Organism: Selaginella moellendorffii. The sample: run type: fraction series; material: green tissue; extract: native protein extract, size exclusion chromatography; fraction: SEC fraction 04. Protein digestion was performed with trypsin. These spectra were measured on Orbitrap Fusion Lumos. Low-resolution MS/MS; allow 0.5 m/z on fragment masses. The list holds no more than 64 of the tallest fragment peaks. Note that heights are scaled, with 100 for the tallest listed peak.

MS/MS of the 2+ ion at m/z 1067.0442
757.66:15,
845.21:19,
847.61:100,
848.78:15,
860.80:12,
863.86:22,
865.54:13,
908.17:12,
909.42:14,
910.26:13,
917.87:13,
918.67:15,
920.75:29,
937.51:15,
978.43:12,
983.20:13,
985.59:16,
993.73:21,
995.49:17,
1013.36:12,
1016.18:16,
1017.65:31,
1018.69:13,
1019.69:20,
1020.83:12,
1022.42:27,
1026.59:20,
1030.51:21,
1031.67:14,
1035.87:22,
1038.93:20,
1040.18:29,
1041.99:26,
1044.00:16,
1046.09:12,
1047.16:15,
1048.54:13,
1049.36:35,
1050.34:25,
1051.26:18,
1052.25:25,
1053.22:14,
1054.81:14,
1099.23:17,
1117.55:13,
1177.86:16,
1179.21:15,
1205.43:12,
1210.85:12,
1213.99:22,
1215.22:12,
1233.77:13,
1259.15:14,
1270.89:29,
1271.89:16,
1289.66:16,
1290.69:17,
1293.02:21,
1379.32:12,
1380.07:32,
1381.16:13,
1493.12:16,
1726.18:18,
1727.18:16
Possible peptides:
- DASGNPVLSDTGVYLQQQIK	fairly confident
Modifications: none
Molecular formula: C92H149N25O33
Backbone bonds with an ion: 8 of 19
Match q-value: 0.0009
Neutral mass: 2132.074 Da
Fragment annotation:
757.66 → y6
920.75 → y7
1019.69 → y8
1177.86 → y10
1293.02 → y11
1380.07 → y12
1493.12 → y13
845.21 → y15^2
1213.99 → b13
1020.83 → y8 iso1
1381.16 → y12 iso1